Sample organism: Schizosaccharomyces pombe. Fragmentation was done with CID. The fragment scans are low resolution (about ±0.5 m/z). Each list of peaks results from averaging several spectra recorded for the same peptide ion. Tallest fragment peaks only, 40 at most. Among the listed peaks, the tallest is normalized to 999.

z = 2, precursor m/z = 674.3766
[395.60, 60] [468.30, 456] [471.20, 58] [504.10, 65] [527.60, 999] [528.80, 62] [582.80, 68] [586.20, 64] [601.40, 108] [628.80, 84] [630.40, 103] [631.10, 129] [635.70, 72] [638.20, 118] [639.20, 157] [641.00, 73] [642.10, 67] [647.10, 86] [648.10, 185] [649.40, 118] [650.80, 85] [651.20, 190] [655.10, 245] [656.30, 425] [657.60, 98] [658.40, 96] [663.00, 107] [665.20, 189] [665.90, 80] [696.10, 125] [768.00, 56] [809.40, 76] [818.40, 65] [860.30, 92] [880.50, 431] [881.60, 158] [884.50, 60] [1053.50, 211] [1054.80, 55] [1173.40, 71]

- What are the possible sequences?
  #1 FFPFIDIPPVR | 99%

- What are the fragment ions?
  * 468.30 = y(4)
* 527.60 = y(9)++
* 665.20 = precursor-H2O++
* 809.40 = y(7)
* 880.50 = b(7)
* 881.60 = b(7) M+1
* 1053.50 = y(9)
* 1173.40 = b(10)

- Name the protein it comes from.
  Uncharacterized protein C1F3.03 (SPAC1F3.03, Q10408), residues 369 to 379.

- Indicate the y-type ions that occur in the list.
  y4, y7 and y9.